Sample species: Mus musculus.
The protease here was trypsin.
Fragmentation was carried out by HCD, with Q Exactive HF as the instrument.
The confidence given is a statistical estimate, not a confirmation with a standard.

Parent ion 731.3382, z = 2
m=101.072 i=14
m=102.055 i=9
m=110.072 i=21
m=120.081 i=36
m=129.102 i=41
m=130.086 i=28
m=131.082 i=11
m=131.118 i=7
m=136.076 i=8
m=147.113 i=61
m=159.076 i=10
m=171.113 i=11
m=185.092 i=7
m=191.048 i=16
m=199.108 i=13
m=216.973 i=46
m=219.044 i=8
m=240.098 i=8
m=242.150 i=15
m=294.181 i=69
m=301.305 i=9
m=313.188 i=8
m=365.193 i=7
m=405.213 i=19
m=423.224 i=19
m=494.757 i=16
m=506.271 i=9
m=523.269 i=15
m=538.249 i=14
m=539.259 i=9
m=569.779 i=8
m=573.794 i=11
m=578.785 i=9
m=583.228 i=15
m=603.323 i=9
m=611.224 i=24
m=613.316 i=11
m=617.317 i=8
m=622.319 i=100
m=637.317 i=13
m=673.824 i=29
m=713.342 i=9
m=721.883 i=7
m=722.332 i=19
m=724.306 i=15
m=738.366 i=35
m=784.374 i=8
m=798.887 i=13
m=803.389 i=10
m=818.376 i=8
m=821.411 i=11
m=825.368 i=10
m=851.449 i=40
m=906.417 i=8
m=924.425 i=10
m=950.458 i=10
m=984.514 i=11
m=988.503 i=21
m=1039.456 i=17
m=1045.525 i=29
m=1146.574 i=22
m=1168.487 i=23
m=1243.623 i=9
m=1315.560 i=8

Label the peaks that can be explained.
147.113 (y(1)), 294.181 (y(2)), 423.224 (y(3)), 538.249 (y(4)), 637.317 (y(5)), 738.366 (y(6)), 851.449 (y(7)), 988.503 (y(8)), 494.757 (y(8)^2), 1045.525 (y(9)), 523.269 (y(9)^2), 1146.574 (y(10)), 573.794 (y(10)^2), 1243.623 (y(11)), 622.319 (y(11)^2), 673.824 (y(12)^2), 219.044 (b(2)), 611.224 (b(6)), 724.306 (b(7)), 924.425 (b(9)), 1039.456 (b(10)), 1168.487 (b(11)), 1315.560 (b(12)), 129.102 (y(1)-H2O), 130.086 (y(1)-NH3), 405.213 (y(3)-H2O), 613.316 (y(11)-H2O^2), 906.417 (b(9)-H2O), 191.048 (a(2)), 583.228 (a(6)), 722.332 (precursor-H2O^2), 131.082 (internal TG-CO), 159.076 (internal TG), 171.113 (internal PT-CO), 199.108 (internal PT), 506.271 (internal PTGHL), 102.055 (imm(E)), 110.072 (imm(H)), 120.081 (imm(F))

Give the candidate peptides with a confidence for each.
DCPTGHLTVDEFK
Probability: 0.99